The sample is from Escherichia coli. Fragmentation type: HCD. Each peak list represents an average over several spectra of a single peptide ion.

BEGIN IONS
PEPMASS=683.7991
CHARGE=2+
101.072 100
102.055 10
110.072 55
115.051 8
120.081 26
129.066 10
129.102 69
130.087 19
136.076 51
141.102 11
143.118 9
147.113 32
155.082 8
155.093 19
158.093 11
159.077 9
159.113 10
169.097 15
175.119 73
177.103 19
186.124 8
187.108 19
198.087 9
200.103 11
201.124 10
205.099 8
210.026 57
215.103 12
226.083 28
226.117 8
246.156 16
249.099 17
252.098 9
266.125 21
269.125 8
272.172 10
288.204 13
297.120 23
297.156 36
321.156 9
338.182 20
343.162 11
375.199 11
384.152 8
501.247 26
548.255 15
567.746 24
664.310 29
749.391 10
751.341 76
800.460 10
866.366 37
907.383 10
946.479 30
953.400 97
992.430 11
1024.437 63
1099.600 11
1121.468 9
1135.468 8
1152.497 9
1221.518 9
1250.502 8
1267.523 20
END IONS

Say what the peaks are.
y_1+	175.12
y_2+	338.18
y_4+	664.31
y_5+	751.34
y_7+	953.40
y_8+	1024.44
y_9+	1152.50
y_10+	1267.52
b_2+	215.10
b_3+	343.16
y_1-NH3+	158.09
y_2-NH3+	321.16
y_9-NH3+	1135.47
y_9-H2O++	567.75
y_10-NH3+	1250.50
a_2+	187.11
AS internal	159.08
QA internal	200.10
imm(Q)	101.07
imm(Y)	136.08

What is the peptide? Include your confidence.
VS[Formyl]QASDSYYYR
Reliability: 95%

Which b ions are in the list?
b2 and b3.

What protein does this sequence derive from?
Protein ElaB (elaB, P0AEH5), residues 54 to 64.

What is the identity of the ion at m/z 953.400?
m/z 953.400 is labelled y_7+, which refers to the last 7 residues (SDSYYYR), charge 1+.